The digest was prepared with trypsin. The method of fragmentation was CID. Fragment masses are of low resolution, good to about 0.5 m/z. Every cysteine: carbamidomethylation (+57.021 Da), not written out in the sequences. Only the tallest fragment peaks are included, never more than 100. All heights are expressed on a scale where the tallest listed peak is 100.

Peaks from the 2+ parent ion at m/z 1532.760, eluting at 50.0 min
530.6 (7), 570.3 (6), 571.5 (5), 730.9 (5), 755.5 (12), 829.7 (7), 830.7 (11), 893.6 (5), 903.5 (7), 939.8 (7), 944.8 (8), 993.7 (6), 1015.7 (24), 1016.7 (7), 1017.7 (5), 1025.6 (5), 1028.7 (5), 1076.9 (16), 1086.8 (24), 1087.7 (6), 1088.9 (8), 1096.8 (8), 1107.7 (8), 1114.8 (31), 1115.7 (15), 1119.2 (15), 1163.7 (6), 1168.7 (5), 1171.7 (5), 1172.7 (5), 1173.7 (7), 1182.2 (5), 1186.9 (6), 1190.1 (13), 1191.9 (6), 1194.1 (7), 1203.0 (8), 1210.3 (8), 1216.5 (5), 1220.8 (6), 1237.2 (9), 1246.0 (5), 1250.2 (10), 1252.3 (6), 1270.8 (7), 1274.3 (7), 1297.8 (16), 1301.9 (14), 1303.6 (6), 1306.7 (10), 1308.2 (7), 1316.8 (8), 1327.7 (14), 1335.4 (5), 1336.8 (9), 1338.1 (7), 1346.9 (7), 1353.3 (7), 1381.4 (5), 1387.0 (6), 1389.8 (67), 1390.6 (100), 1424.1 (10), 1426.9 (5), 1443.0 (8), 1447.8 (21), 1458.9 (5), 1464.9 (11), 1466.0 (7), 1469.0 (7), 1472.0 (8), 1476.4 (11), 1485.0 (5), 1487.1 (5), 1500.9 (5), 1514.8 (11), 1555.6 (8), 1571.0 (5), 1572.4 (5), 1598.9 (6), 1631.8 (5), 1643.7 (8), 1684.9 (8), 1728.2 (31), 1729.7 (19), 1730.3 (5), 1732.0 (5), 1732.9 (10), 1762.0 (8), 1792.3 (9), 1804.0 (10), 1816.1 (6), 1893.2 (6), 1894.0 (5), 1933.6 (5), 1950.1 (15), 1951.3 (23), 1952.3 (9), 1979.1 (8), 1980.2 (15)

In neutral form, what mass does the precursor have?
3063.505 Da [(m/z − 1.00728) × 2].

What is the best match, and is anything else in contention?
IGDGEQRFIVGPCAVESYEQVAEVAAAAK
Confidence: 0.95
Not ruled out: nothing close

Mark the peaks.
m/z 530.6: y6
m/z 829.7: y9
m/z 903.5: b8
m/z 939.8: y10-H2O
m/z 1086.8: y11
m/z 1172.7: b11
m/z 1336.8: y13
m/z 1390.6: y26²⁺
m/z 1447.8: y27²⁺ or y14-H2O
m/z 1476.4: y28²⁺
m/z 1500.9: b14
m/z 1816.1: b17
m/z 1893.2: y18
m/z 1894.0: y18 iso1
m/z 1950.1: y19
m/z 1979.1: b18

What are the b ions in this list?
b8, b11, b14, b17 and b18.

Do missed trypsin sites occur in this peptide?
1 altogether: after R7.

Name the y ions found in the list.
y6, y9, y11, y13, y18, y19, y26 and y28.